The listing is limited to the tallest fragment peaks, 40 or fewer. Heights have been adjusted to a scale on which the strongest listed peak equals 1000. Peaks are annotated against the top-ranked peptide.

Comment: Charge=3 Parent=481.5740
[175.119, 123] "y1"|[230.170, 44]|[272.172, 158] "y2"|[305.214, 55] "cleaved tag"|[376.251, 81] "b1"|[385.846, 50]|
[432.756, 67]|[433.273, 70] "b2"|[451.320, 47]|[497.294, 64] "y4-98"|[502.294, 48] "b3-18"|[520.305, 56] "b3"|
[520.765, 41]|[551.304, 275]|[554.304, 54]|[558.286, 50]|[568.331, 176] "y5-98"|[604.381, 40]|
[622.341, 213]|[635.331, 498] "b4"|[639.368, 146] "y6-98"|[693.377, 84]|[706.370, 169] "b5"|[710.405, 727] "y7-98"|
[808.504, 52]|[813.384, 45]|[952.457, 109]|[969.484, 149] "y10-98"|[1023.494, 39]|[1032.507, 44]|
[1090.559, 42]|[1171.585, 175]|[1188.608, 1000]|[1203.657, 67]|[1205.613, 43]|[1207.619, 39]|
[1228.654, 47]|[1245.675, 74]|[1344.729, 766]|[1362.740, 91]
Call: (tmtpro)-AGSDAAAS(ph)RPR
ID confidence: near certain, 99%
Monoisotopic mass: 1441.6999 Da; Mass error: +0.2 ppm; Explained intensity: 41%; Source protein: Large ribosomal subunit protein eL6 (Rpl6, P47911); Protein's organism: Mus musculus; Order not fixed by the main ion series: A6-R9

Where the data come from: The sample under study is from Mus musculus. Proteins were digested with trypsin. Spectrometer: Orbitrap Fusion Lumos.